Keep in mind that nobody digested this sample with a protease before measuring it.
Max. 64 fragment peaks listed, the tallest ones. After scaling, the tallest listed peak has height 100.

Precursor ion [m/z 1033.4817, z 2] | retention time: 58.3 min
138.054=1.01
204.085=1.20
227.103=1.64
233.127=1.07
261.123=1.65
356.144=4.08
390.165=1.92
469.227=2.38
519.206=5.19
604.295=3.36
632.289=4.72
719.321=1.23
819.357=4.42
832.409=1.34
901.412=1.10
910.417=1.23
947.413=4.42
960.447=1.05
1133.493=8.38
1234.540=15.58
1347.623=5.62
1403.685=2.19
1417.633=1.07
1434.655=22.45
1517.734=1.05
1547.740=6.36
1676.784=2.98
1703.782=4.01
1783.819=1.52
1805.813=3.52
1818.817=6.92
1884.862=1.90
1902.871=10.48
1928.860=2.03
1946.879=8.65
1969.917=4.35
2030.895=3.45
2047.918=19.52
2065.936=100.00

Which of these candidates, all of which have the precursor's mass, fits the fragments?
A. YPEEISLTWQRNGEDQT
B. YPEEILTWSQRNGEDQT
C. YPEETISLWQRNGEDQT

Answer: A
Series b and y, matched ions: 21 for A, 16 for B and 15 for C.

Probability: 99%
Identified fragments: precursor at 2065.936 | y12 at 1434.655 | y10 at 1234.540 | y16 at 1902.871 | b16 at 1946.879 | y9 at 1133.493 | b15 at 1818.817 | y13 at 1547.740 | y11 at 1347.623 | b4 at 519.206 | b5 at 632.289 | y7 at 819.357 | y8 at 947.413 | int PEE at 356.144 | b14 at 1703.782 | y15 at 1805.813 | a5 at 604.295 | y14 at 1676.784 | int PEEI at 469.227 | b11 at 1403.685 | b16-H2O at 1928.860 | b3 at 390.165 | y16-H2O at 1884.862 | b2 at 261.123 | int PE at 227.103 | b7 at 832.409 | b6 at 719.321 | b15-NH3^2 at 901.412 | a2 at 233.127 | y12-NH3 at 1417.633 | b12 at 1517.734